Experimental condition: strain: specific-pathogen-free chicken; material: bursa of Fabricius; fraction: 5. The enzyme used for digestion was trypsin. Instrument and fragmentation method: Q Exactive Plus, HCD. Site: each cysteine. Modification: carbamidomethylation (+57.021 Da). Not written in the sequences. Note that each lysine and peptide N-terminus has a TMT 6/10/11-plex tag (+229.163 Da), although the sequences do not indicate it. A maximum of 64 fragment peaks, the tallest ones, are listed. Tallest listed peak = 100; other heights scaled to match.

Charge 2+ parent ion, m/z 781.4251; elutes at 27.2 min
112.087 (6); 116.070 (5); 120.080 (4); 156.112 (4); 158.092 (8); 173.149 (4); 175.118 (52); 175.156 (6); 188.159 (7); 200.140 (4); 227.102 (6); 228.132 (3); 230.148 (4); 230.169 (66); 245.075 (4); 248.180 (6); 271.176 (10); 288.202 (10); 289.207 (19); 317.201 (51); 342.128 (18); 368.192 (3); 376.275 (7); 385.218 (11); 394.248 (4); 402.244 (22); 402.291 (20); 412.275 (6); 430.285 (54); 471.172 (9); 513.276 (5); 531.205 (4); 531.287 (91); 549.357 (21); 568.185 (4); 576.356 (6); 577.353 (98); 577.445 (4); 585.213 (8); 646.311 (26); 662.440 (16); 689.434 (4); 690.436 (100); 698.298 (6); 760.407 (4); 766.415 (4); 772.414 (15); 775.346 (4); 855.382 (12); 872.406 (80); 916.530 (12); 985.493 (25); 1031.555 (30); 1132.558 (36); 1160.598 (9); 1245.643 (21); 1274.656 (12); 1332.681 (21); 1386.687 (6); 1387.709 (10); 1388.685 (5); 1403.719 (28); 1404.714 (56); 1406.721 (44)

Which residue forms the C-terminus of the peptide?
That is arginine (R).

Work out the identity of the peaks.
175.12 y1 +R, 288.20 y2 +L, 402.24 y3 +N, 531.29 y4 +E, 646.31 y5 +D, 872.41 y7 +PE, 985.49 y8 +L, 1132.56 y9 +F, 1245.64 y10 +L, 317.20 b1 +S, 430.29 b2 +L, 577.35 b3 +F, 690.44 b4 +L, 916.53 b6 +PE, 1031.56 b7 +D, 1160.60 b8 +E, 158.09 y1-NH3, 271.18 y2-NH3, 385.22 y3-NH3, 513.28 y4-H2O, 855.38 y7-NH3, 412.28 b2-H2O, 289.21 a1, 402.29 a2, 549.36 a3, 662.44 a4, 772.41 parent-H2O^2, 200.14 NL-CO internal, 227.10 PE internal, 228.13 NL internal, 245.08 ED internal, 342.13 PED internal, 471.17 PEDE internal, 585.21 PEDEN internal, 698.30 PEDENL internal, 112.09 imm(R-NH3), 120.08 imm(F), 230.17 intact tag

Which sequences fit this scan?
#1 SLFLPEDENLR (secure)

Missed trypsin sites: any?
No, none.

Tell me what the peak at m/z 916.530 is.
You are looking at b6 at m/z 916.530, which corresponds to the first 6 residues (SLFLPE), charge 1+.

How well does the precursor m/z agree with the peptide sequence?
From the calculated m/z, 781.4248, an error of +0.4 ppm follows.

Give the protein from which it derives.
Aspartate beta-hydroxylase (ASPH, A0A8V0XMH1), residues 619 to 629.